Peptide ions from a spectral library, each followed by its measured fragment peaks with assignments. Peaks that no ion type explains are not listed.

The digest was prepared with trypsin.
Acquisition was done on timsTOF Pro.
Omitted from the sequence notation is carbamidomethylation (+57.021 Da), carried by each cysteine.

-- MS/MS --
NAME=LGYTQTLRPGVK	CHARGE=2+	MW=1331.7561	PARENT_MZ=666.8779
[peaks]
m/z: 400.252; Int: 68 "y(4)"
m/z: 441.259; Int: 11 "y(8)-NH3^2"
m/z: 449.774; Int: 9 "y(8)^2"
m/z: 556.347; Int: 60 "y(5)"
m/z: 563.277; Int: 13 "b(5)"
m/z: 581.826; Int: 32 "y(10)^2"
m/z: 601.333; Int: 16 "y(11)-H2O^2"
m/z: 601.823; Int: 45 "y(11)-NH3^2"
m/z: 610.338; Int: 45 "y(11)^2"
m/z: 669.435; Int: 63 "y(6)"
m/z: 770.483; Int: 100 "y(7)"
m/z: 881.504; Int: 21 "y(8)-NH3"
m/z: 898.535; Int: 95 "y(8)"
m/z: 933.504; Int: 37 "b(8)"
m/z: 982.559; Int: 19 "y(9)-NH3"
m/z: 999.586; Int: 88 "y(9)"
m/z: 1162.646; Int: 14 "y(10)"
m/z: 1186.646; Int: 9 "b(11)"
ID confidence: 99%